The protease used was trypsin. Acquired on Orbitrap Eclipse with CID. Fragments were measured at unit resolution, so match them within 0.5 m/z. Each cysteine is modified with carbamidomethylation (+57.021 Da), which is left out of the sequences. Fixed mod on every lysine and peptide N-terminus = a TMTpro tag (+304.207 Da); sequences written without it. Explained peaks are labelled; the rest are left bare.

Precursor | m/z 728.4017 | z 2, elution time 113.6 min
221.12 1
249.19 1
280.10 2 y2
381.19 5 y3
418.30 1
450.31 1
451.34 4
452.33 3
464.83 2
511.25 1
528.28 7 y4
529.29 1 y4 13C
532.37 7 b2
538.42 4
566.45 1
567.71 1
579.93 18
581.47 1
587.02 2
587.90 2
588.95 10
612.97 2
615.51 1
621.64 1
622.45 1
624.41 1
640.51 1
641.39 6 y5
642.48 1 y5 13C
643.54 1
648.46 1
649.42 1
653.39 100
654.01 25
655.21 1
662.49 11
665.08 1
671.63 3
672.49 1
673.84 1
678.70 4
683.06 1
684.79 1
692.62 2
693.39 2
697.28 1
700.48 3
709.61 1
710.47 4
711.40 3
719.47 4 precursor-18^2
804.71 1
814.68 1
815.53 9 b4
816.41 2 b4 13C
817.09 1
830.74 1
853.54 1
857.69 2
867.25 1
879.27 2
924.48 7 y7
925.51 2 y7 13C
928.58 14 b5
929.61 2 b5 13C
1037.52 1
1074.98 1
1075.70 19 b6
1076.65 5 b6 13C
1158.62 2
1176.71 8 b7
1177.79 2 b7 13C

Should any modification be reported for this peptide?
No, none to report.

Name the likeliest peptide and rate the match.
NLPWLFTFN, very high, 99%

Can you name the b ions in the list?
b2, b4, b5, b6 and b7.

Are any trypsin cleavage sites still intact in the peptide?
No missed sites.

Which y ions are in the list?
y2, y3, y4, y5 and y7.